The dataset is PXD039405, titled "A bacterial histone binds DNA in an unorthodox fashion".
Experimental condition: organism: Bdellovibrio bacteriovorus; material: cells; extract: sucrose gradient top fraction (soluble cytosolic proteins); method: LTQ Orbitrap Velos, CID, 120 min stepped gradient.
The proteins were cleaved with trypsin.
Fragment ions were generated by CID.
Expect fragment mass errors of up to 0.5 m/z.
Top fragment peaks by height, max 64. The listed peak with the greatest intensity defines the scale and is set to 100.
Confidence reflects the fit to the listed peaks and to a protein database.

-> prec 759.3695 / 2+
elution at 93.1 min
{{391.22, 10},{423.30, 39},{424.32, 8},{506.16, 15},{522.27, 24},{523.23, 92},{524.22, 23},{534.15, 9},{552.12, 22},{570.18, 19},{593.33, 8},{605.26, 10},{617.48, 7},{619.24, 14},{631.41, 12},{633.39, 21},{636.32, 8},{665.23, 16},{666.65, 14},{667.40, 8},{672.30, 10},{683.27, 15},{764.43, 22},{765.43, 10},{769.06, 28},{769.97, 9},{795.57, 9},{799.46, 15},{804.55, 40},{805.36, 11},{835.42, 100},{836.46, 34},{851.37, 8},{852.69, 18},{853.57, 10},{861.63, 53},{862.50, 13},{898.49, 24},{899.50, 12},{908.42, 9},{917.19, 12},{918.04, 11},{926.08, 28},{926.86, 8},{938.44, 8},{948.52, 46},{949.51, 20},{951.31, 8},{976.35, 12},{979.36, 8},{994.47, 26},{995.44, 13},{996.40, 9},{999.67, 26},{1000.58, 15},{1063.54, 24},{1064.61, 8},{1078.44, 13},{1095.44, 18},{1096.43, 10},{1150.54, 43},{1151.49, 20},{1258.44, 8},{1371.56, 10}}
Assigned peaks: 835.42 = y8, 523.23 = y10-H2O++, 948.52 = y9, 1150.54 = y11, 423.30 = y3, 836.46 = y8 iso1, 1063.54 = y10, 522.27 = y4, 764.43 = y7, 552.12 = b5-H2O, 949.51 = y9 iso1, 1151.49 = y11 iso1, 570.18 = b5, 1095.44 = b11, 665.23 = b6-H2O, 683.27 = b6, 1078.44 = b11-NH3, 1096.43 = b11 iso1, 1371.56 = b13, 765.43 = y7 iso1, 851.37 = b8-NH3, 1064.61 = y10 iso1, 424.32 = y3 iso1, 1258.44 = b12, 979.36 = b10-NH3, 593.33 = y5
Best candidate: YGM(+15.99)SDLANGAVYIK [confident, 99%]
Modifications: oxidation on M3 | Elemental formula: C67H104N16O22S | Theoretical neutral mass: 1516.7232 Da | Error: +0.8 ppm | Matched intensity: 52% | Bond coverage: 10 of 13 | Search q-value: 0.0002 | Taxon: Bdellovibrio bacteriovorus | Precursor neutral mass: 1516.724 Da